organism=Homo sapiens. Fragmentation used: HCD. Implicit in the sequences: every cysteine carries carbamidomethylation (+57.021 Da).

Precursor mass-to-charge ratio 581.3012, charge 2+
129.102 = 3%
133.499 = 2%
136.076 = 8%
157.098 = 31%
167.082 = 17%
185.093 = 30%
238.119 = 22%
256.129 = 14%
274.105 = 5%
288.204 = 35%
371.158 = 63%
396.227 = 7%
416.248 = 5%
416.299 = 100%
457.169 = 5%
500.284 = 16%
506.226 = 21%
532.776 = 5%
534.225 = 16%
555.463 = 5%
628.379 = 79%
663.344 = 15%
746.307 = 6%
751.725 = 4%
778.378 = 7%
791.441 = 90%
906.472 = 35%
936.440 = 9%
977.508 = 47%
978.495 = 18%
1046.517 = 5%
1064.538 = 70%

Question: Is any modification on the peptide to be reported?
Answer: Modifications to report: none.

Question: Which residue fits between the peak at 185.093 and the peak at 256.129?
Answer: It works out to 71.036, which fits alanine (A) (residue mass 71.037).

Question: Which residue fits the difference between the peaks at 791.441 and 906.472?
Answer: Subtraction gives 115.031, which matches the residue mass of aspartate (D) (115.027).

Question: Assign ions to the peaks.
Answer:
129.102  y1-H2O
136.076  imm. Y
157.098  a2
167.082  b2-H2O
185.093  b2
238.119  b3-H2O
256.129  b3
274.105  int. SAD
371.158  b4
396.227  y6++
416.299  y3
506.226  a5
532.776  y9++
534.225  b5
628.379  y5
746.307  b7
791.441  y6
906.472  y7
977.508  y8
1046.517  y9-H2O
1064.538  y9

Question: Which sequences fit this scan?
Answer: PSADYPDLRK
Estimated probability: 99%

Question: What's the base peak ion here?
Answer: mz=416.299; ion=y3; description=the last 3 residues (LRK), charge 1+